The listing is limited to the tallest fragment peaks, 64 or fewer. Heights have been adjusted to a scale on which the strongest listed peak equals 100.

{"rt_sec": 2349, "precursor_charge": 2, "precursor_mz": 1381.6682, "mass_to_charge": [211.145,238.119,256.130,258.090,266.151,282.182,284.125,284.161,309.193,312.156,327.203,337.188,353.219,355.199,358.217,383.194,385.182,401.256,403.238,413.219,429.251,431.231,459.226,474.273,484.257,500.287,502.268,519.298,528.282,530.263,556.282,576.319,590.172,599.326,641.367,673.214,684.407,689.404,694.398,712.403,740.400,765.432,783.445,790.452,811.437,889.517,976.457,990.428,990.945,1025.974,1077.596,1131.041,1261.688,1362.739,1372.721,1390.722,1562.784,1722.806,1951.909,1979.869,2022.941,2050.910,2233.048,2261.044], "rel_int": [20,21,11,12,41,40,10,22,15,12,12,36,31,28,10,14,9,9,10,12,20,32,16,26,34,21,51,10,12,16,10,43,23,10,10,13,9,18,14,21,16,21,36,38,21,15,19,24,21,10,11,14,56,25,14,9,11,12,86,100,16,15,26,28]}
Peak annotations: 519.298 y(4) | 576.319 y(5) +G | 689.404 y(6) +L | 790.452 y(7) +T | 889.517 y(8) +V | 1077.596 y(10) +ST | 1261.688 y(12) +PS | 1390.722 y(13) +T(+27.99) | 1562.784 y(15) +GD | 1722.806 y(16) +C(+57.02) | 1979.869 y(18) +PC(+57.02) | 2050.910 y(19) +A | 1025.974 y(19)(2+) | 2261.044 y(21) +PL | 1131.041 y(21)(2+) | 256.130 b(3) +APS | 355.199 b(4) +V | 502.268 b(5) +F | 599.326 b(6) +P | 712.403 b(7) +L | 783.445 b(8) +A | 1372.721 y(13)-H2O | 238.119 b(3)-H2O | 337.188 b(4)-H2O | 484.257 b(5)-H2O | 694.398 b(7)-H2O | 765.432 b(8)-H2O | 327.203 a(4) | 474.273 a(5) | 684.407 a(7) | 211.145 internal PL | 258.090 internal PC(+57.02) | 266.151 internal PSV-H2O | 282.182 internal PLA | 284.161 internal PSV | 429.251 internal FPLA | 431.231 internal PSVF | 528.282 internal PSVFP | 590.172 internal PC(+57.02)C(+57.02)GD | 641.367 internal PSVFPL
Rank 1: APSVFPLAPC(+57.02)C(+57.02)GDT(+27.99)PSSTVTLGC(+57.02)LVK
Chance of being right: 0.85
Alternative assignments: -
Chemical formula: C119H192N30O39S3
Theoretical neutral mass: 2761.3125 Da
Precursor error: +3.4 ppm
Matched intensity: 68%
Bond coverage: 16 of 25
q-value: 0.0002
Observed mass: 2761.322 Da
Order not shown by the fragments: A1-S3, P9-C10, G12-D13, P15-S16, S17-T18, C23-K26

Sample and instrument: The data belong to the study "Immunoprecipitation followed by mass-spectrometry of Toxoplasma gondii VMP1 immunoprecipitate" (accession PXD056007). Taxon: Toxoplasma gondii RH. Experimental condition: strain: RH TIR1; material: tachyzoites grown in human foreskin fibroblasts; genotype: VMP1 auxin-inducible degron, HA-tagged; treatment: no auxin (IAA); time: 48 h post-infection; extract: anti-HA immunoprecipitate. Cleaved with trypsin. The spectra come from Q Exactive HF, and fragmentation was by HCD.